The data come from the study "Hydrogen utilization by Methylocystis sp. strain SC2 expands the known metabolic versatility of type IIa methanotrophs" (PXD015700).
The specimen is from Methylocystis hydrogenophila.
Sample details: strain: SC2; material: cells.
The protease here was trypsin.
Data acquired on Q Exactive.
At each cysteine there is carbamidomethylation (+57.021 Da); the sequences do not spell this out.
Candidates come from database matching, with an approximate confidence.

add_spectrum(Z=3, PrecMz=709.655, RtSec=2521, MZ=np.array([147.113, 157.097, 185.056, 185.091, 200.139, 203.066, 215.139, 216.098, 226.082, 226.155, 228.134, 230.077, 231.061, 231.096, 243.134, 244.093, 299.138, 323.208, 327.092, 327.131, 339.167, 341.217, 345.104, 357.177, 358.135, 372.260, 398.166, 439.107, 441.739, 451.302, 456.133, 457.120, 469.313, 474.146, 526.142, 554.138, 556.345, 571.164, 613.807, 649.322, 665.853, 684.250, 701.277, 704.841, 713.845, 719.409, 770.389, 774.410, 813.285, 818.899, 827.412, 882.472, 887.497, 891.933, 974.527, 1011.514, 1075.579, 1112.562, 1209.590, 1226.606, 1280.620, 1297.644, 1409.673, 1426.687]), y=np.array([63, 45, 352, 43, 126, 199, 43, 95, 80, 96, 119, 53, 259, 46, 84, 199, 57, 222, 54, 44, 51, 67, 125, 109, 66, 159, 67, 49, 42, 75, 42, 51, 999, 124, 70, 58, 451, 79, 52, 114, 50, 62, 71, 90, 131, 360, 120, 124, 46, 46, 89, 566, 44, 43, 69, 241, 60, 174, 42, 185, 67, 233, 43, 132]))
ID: no reliable match
Measured neutral mass: 2125.943 Da